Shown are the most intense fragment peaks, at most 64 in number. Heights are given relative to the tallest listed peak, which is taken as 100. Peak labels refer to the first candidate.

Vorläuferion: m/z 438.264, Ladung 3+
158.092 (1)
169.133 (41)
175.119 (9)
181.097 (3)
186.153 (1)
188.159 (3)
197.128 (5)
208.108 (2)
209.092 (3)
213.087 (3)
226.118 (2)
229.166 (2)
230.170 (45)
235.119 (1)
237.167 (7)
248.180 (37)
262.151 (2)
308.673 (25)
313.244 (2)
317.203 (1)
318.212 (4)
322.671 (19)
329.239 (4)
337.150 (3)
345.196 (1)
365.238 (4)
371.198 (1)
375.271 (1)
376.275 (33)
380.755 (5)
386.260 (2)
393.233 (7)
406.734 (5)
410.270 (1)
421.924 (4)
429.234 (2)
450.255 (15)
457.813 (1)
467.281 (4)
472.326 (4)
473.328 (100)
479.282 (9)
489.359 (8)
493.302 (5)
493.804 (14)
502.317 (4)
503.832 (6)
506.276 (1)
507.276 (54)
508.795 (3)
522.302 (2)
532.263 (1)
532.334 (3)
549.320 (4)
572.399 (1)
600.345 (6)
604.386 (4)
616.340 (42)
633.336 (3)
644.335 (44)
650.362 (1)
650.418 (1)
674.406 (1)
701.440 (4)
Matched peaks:
169.13,internal-PV-CO
197.13,internal-PV
230.17,intact tag
235.12,internal-HP
237.17,y2++
322.67,b4++
365.24,a1+
371.20,b5++
376.28,y1+
393.23,b1+
450.26,b2+
473.33,y2+
479.28,a3+
507.28,b3+
572.40,y3+
616.34,a4+
644.34,b4+
Call: [+229.1629]-YGGHPVPK[+229.1629]
Confidence: 99%
Chemical formula: C56[13C]8H99N13[15N]2O14; Matched intensity: 67%; Taxon: Homo sapiens

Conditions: Species of origin: Homo sapiens. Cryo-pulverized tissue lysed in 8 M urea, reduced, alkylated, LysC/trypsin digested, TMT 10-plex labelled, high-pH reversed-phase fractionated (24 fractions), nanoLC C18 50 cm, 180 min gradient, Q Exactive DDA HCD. Experimental condition: material: lung tissue; clinical group: never-smoker lung adenocarcinoma without EGFR or ALK alteration; extract: tryptic peptides, high-pH reversed-phase fraction, global proteome; fraction: 6. Digested with trypsin. Spectra from Q Exactive, fragmentation method HCD.